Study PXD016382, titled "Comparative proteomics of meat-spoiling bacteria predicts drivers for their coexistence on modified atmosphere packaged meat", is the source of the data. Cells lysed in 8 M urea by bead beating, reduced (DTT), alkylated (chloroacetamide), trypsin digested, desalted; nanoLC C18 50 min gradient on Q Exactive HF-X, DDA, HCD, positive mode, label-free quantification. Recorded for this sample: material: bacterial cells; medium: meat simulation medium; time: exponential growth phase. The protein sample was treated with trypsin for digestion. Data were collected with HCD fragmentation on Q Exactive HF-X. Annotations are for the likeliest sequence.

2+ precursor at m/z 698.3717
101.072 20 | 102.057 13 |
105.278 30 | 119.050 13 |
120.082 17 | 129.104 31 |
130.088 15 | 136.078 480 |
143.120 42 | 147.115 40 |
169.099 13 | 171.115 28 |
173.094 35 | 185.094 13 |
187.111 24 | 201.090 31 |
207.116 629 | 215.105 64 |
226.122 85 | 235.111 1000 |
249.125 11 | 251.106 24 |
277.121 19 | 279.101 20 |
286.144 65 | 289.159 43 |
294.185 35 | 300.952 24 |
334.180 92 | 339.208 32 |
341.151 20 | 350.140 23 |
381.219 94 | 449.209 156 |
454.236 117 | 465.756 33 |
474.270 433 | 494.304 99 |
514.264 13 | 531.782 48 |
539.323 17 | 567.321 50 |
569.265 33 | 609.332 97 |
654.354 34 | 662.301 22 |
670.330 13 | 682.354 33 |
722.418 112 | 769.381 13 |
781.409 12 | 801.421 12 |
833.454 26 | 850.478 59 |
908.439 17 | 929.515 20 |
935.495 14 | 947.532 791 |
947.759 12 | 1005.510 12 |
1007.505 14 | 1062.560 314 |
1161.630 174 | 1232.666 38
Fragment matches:
147.115: y1
294.185: y2
381.219: y3
494.304: y4
609.332: y5
722.418: y6
850.478: y7
947.532: y8
474.270: y8^2
1062.560: y9
531.782: y9^2
1161.630: y10
1232.666: y11
235.111: b2
334.180: b3
449.209: b4
129.104: y1-18
130.088: y1-17
833.454: y7-17
929.515: y8-18
465.756: y8-17^2
207.116: a2
143.120: int. AV-28
171.115: int. AV
187.111: int. VD-28
215.105: int. VD
226.122: int. PQ
286.144: int. AVD
339.208: int. PQL
341.151: int. DPQ
454.236: int. DPQL
567.321: int. PQLDI
654.354: int. PQLDIS
101.072: imm(Q)
120.082: imm(F)
136.078: imm(Y)
Matches:
#1 YAVDPQLDISFK, very high
Elemental formula: C65H98N14O20 | Calculated monoisotopic mass: 1394.7082 Da | Cleavages seen: 11 of 11 | Protein match: Alanine--tRNA ligase (alaS, A0AAW8RDL1) | Organism: Carnobacterium divergens | Precursor neutral mass: 1394.729 Da